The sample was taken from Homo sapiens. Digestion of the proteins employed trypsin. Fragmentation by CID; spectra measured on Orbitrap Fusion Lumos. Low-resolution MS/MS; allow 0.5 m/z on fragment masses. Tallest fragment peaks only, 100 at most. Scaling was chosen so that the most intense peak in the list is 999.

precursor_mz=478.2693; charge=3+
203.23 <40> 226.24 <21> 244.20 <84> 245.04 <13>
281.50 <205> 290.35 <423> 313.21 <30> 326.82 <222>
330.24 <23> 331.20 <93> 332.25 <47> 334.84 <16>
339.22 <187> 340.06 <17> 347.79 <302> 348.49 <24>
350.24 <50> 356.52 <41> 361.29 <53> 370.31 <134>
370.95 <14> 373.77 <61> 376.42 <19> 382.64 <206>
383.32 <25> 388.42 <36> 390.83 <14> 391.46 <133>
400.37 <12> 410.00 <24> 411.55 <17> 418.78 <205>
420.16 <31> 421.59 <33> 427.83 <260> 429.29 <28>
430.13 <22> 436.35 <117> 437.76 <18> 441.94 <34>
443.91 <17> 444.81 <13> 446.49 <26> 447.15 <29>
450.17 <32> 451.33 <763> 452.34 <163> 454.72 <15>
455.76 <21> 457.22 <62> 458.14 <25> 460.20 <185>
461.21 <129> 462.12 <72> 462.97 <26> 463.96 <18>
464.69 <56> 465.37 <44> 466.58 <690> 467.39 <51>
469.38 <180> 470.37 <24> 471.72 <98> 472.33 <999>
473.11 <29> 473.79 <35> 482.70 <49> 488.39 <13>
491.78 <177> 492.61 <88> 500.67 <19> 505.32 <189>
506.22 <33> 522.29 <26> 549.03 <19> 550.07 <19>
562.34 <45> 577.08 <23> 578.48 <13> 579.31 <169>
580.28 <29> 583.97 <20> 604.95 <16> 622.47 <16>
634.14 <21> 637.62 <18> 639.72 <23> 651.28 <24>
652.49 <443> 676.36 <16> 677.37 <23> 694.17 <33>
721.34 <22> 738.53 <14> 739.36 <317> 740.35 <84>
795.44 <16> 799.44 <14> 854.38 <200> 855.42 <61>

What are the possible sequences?
[TMTpro]-AEFSDQK[TMTpro]
Conf.: 0.99

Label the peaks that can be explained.
472.33 [parent-H2O^3+] | 451.33 [y1] | 652.49 [b3] | 290.35 [y2^2+] | 739.36 [b4] | 347.79 [y3^2+] | 427.83 [b5^2+] | 326.82 [b3^2+] | 418.78 [b5-H2O^2+] | 854.38 [b5] | 505.32 [b2] | 491.78 [b6^2+] | 579.31 [y2] | 452.34 [y1 13C] | 370.31 [b4^2+] | 391.46 [y4^2+] | 740.35 [b4 13C] | 855.42 [b5 13C] | 464.69 [y5^2+] | 562.34 [y2-NH3] | 506.22 [b2 13C] | 580.28 [y2 13C] | 677.37 [y3-NH3] | 721.34 [b4-H2O]